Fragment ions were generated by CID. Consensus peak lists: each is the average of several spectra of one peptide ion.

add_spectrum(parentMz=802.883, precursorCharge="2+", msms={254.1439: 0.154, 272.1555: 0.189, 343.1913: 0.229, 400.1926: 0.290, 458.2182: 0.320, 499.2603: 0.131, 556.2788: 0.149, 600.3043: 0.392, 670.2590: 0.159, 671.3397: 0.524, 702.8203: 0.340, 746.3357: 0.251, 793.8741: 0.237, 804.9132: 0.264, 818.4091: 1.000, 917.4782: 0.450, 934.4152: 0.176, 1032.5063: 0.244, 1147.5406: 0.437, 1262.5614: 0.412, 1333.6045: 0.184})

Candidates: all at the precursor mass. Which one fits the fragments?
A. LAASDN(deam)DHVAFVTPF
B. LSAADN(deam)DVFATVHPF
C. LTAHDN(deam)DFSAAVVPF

B - LSAADN(deam)DVFATVHPF.

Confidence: confident
Fragment matches:
818.4091 → y7
671.3397 → y6
917.4782 → y8
1147.5406 → y10
1262.5614 → y11
600.3043 → y5
702.8203 → y13++
458.2182 → b5
400.1926 → y3
746.3357 → y14++
1032.5063 → y9
793.8741 → prec-H2O++
343.1913 → b4
272.1555 → b3
1333.6045 → y12
934.4152 → b9
670.2590 → b7-H2O
254.1439 → b3-H2O
499.2603 → y4